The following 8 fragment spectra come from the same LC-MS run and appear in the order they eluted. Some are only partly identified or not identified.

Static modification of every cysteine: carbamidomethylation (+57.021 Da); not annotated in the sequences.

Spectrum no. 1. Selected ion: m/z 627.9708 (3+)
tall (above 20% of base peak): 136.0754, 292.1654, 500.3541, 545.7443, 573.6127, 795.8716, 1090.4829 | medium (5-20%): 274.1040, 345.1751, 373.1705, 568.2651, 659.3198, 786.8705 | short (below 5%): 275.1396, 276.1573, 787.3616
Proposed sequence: YKGTDVKPSSNHYEEK
Est. probability: 0.90
Precursor error: +0.1 ppm
Precursor neutral mass: 1880.891 Da
Fragment ions:
276.1573,y2
568.2651,y4
1090.4829,y9
545.7443,y9^2+
659.3198,y11^2+
795.8716,y14^2+
573.6127,y15^3+
292.1654,b2
786.8705,y14-H2O^2+
787.3616,y14-NH3^2+
275.1396,b2-NH3
274.1040,int. GTD
373.1705,int. GTDV
136.0754,Imm-Y

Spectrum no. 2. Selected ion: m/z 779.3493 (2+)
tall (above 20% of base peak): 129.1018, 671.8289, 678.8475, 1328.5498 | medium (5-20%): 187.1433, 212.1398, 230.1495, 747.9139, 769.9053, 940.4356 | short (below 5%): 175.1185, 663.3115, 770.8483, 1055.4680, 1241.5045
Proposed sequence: TKSGEDYCNTLNR
Est. probability: 0.90
Precursor error: -3.1 ppm
Precursor neutral mass: 1556.684 Da
Fragment ions:
175.1185,y1
940.4356,y7
1055.4680,y8
1241.5045,y10
1328.5498,y11
230.1495,b2
212.1398,b2-H2O
770.8483,precursor-NH3^2+

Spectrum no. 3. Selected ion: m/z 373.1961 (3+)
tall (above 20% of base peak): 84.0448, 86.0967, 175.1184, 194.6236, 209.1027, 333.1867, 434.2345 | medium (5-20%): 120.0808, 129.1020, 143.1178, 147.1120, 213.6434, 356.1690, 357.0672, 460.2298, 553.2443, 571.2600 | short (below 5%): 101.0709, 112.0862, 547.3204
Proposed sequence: AHFSQITSAR
Est. probability: 0.75
Not ruled out: AHFSQLTSAR (prob. 0.25)
Precursor neutral mass: 1116.566 Da
Fragment ions (best match):
175.1184,y1
333.1867,y3
434.2345,y4
547.3204,y5
209.1027,b2
356.1690,b3
571.2600,b5
553.2443,b5-H2O
84.0448,Imm-Q-NH3
86.0967,Imm-L/I
101.0709,Imm-Q
112.0862,Imm-R-NH3
120.0808,Imm-F

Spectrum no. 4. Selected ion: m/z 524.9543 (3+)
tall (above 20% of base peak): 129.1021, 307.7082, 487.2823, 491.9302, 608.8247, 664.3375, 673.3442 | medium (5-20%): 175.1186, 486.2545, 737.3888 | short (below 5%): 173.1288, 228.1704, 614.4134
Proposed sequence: VKENEPFDVALRR
Est. probability: 0.99
Precursor error: -0.6 ppm
Precursor neutral mass: 1571.841 Da
Fragment ions:
175.1186,y1
614.4134,y5
307.7082,y5^2+
487.2823,y8^2+
608.8247,y10^2+
673.3442,y11^2+
737.3888,y12^2+
491.9302,y12^3+
228.1704,b2
664.3375,y11-H2O^2+

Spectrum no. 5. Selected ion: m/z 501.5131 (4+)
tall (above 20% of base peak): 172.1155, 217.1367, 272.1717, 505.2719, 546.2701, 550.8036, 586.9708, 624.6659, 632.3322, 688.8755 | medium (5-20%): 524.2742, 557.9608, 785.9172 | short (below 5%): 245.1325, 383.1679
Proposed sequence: MLSTGHLYNGPAAVRYPR
Est. probability: 0.99
Precursor error: +1.3 ppm
Precursor neutral mass: 2002.023 Da
Fragment ions:
272.1717,y2
550.8036,y10^2+
632.3322,y11^2+
688.8755,y12^2+
505.2719,y13^3+
785.9172,y14^2+
524.2742,y14^3+
557.9608,y15^3+
586.9708,y16^3+
624.6659,y17^3+
245.1325,b2
217.1367,a2
383.1679,int. STGH

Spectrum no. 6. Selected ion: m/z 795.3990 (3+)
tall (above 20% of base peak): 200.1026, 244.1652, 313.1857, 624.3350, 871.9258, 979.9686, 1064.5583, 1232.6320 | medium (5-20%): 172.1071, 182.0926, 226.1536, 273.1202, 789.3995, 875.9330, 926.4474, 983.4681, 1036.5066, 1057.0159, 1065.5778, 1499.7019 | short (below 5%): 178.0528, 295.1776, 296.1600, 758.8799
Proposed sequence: QAILTDPEFHGGSFQDQGVIPK
Est. probability: 0.90
Precursor error: -2.4 ppm
Precursor neutral mass: 2383.175 Da
Fragment ions:
244.1652,y2
1232.6320,y12
758.8799,y14^2+
871.9258,y16^2+
979.9686,y18^2+
1036.5066,y19^2+
200.1026,b2
313.1857,b3
226.1536,y2-H2O
182.0926,b2-H2O
295.1776,b3-H2O
296.1600,b3-NH3
624.3350,b6-H2O
172.1071,a2
789.3995,precursor-H2O^3+

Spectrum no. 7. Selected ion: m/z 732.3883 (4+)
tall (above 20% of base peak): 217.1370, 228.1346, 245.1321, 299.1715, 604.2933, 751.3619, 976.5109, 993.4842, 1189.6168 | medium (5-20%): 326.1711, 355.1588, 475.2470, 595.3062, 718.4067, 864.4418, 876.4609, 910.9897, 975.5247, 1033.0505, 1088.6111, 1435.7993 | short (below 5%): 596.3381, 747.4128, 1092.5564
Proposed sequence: VQAVQQFGGNIKPEQLPVELFEEQAK
Est. probability: 0.90
Precursor error: +0.2 ppm
Precursor neutral mass: 2925.524 Da
Fragment ions:
475.2470,y4
604.2933,y5
751.3619,y6
864.4418,y7
993.4842,y8
1092.5564,y9
1189.6168,y10
595.3062,y10^2+
228.1346,b2
299.1715,b3
1088.6111,b20^2+
326.1711,int. PVE
355.1588,int. PEQ
Likely co-fragmented peptide: MLMEQQPHLLVEGMLISAR/3 at m/z 732.72, with b2 245.1321, y7 747.4128, y8 876.4609, y9 975.5247, y13 1435.7993

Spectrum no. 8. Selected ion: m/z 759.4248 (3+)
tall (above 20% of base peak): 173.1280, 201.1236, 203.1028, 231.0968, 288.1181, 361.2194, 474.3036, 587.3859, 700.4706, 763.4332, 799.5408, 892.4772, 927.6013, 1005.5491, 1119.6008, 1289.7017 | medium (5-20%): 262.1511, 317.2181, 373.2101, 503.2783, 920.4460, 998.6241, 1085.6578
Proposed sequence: SIAGYKAQVSDASAQVLLLVSR
Est. probability: 0.99
Precursor error: -0.4 ppm
Precursor neutral mass: 2275.253 Da
Fragment ions:
262.1511,y2
361.2194,y3
474.3036,y4
587.3859,y5
700.4706,y6
799.5408,y7
927.6013,y8
998.6241,y9
1085.6578,y10
201.1236,b2
1005.5491,b10
503.2783,b10^2+
173.1280,a2
Likely co-fragmented peptide: TEGLNIEFLADGIK/2 at m/z 760.40, with b2 231.0968, b3 288.1181, y3 317.2181, y7 763.4332, y8 892.4772, y10 1119.6008, y12 1289.7017

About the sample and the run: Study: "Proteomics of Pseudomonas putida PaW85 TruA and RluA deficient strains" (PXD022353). Organism: Pseudomonas putida KT2440. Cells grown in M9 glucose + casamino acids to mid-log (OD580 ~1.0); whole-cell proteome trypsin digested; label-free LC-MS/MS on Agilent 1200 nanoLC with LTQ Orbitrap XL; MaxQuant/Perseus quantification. Conditions of this sample: strain: PaW85 (KT2440 isogenic); material: whole cells; genotype: rluA deletion; medium: M9 glucose + casamino acids; time: mid-log phase. The peptides result from digestion with trypsin. Instrument of acquisition: LTQ Orbitrap XL.